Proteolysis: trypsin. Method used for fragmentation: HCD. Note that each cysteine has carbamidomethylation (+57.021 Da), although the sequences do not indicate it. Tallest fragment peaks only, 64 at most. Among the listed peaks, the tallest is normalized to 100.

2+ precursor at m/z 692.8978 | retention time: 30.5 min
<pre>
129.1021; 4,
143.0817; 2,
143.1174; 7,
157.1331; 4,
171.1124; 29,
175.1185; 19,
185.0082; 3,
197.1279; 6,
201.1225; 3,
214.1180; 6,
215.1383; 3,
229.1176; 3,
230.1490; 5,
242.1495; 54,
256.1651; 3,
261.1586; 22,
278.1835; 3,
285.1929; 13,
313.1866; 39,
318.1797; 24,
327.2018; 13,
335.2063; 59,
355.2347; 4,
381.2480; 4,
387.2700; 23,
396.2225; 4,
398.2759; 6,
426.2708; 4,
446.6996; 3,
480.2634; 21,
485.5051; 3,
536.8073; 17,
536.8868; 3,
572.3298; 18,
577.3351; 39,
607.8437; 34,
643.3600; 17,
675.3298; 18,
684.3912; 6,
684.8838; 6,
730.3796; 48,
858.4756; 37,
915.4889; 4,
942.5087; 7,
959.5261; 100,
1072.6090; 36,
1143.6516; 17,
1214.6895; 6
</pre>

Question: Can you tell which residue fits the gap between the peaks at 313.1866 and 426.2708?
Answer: The two peaks differ by 113.0842; this matches leucine or isoleucine (L/I), residue mass 113.0841.

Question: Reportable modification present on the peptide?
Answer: The answer is no.

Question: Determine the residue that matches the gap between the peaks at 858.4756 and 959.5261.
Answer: Between the peaks lies a gap of 101.0505, matching threonine (T), for which the residue mass is 101.0477.

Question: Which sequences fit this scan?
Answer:
1) VAAAITKNNDLVR | confident, 99%

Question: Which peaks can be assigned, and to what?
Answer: AA internal at 143.0817 | a2 at 143.1174 | b2 at 171.1124 | y1 at 175.1185 | IT-H2O internal at 197.1279 | DL-CO internal at 201.1225 | AAA internal at 214.1180 | IT internal at 215.1383 | DL internal at 229.1176 | TK internal at 230.1490 | b3 at 242.1495 | AAI internal at 256.1651 | a4 at 285.1929 | b4 at 313.1866 | AAAI internal at 327.2018 | y3 at 387.2700 | a5 at 398.2759 | b5 at 426.2708 | y8(2+) at 480.2634 | y9(2+) at 536.8073 | y10(2+) at 572.3298 | y11(2+) at 607.8437 | y12(2+) at 643.3600 | p-NH3(2+) at 684.3912 | y6 at 730.3796 | y7 at 858.4756 | y8 at 959.5261 | y9 at 1072.6090 | y10 at 1143.6516 | y11 at 1214.6895

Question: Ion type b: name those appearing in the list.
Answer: b2, b3, b4 and b5.

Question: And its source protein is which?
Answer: Tropomodulin-2 (TMOD2, Q9NZR1), residues 330 to 342.